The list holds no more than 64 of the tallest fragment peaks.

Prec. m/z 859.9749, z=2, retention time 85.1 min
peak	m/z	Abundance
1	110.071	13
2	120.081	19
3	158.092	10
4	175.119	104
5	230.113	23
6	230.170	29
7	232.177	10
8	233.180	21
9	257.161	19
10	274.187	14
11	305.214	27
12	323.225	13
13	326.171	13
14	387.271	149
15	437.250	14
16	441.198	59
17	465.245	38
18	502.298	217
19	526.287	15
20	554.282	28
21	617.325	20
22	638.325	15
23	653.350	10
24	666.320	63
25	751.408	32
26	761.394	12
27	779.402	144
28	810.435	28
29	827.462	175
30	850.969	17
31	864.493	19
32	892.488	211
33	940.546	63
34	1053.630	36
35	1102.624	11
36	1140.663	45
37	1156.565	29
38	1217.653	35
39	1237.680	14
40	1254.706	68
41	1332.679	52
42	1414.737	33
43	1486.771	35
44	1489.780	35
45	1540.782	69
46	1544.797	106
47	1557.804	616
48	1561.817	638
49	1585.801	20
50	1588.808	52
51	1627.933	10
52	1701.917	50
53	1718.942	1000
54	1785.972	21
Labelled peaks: 175.12 is y1 +R, 274.19 is y2 +V, 387.27 is y3 +I, 502.30 is y4 +D, 617.33 is y5 +D, 827.46 is y7 +PL, 940.55 is y8 +L, 1053.63 is y9 +L, 1140.66 is y10 +S, 1254.71 is y11 +N, 465.25 is b1 +[TMTpro]-C[Carbamidomethyl], 666.32 is b3 +NS, 779.40 is b4 +L, 892.49 is b5 +L, 1102.62 is b7 +PL, 1217.65 is b8 +D, 1332.68 is b9 +D, 158.09 is y1-NH3, 257.16 is y2-NH3, 810.44 is y7-NH3, 1237.68 is y11-NH3, 761.39 is b4-H2O, 437.25 is a1, 638.33 is a3, 751.41 is a4, 864.49 is a5, 850.97 is parent-H2O²⁺, 1718.94 is parent, 326.17 is internal PLD, 441.20 is internal PLDD, 554.28 is internal PLDDI, 653.35 is internal PLDDIV, 305.21 is tag ion
Call: [TMTpro]-C[Carbamidomethyl]NSLLPLDDIVR
Assignment confidence: secure, 99%
Chemical formula: C68[13C]7H128N18[15N]2O23S
Precursor error: -0.3 ppm
Cleavages seen: 10 of 11

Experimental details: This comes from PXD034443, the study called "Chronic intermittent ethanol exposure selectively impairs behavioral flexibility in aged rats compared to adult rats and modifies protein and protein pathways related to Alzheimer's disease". Taxonomy: Rattus norvegicus. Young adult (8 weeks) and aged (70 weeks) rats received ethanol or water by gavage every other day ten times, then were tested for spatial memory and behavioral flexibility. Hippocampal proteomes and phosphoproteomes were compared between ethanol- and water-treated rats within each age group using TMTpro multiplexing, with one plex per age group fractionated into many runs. The sample: material: hippocampus; time: aged (70 weeks old at start); tmt mix: ethanol gavage and water gavage rats; fraction: 3. Proteins were digested with trypsin. The instrument in this experiment was Q Exactive HF.